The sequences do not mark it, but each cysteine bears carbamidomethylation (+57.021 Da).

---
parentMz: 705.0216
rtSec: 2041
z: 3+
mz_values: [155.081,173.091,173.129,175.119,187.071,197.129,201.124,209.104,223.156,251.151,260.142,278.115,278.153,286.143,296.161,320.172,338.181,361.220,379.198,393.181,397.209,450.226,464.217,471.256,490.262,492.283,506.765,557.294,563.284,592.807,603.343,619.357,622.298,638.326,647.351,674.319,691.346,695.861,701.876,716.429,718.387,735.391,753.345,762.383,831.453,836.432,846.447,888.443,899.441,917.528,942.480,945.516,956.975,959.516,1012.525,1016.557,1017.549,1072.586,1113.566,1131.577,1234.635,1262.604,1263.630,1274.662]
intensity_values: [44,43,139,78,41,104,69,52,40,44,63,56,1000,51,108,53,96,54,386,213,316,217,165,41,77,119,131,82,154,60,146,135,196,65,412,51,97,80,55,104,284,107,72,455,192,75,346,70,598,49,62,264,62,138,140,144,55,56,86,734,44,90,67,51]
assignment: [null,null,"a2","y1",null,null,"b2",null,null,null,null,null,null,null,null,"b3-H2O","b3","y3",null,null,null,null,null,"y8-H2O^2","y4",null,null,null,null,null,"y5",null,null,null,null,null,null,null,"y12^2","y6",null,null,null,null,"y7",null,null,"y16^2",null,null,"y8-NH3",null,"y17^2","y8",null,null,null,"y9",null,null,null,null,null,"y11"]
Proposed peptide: SIHNSGDKSDIQDLLESVR
Reliability: secure
Runners-up: none
Calculated mass: 2112.0447 Da
Error: -0.8 ppm
Backbone bonds with an ion: 12 of 18
Cleavage: one end was not made by the enzyme

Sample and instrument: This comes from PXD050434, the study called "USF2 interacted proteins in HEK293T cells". organism=Homo sapiens. Sample details: strain: HEK293T; material: cells; genotype: overexpression of GFP-USF2; treatment: GFP-Trap pull-down (bait GFP-USF2); extract: GFP-Trap eluate. The peptides come from proteins digested with trypsin. The mass spectrometer used was Orbitrap Exploris 240, with HCD as the fragmentation method.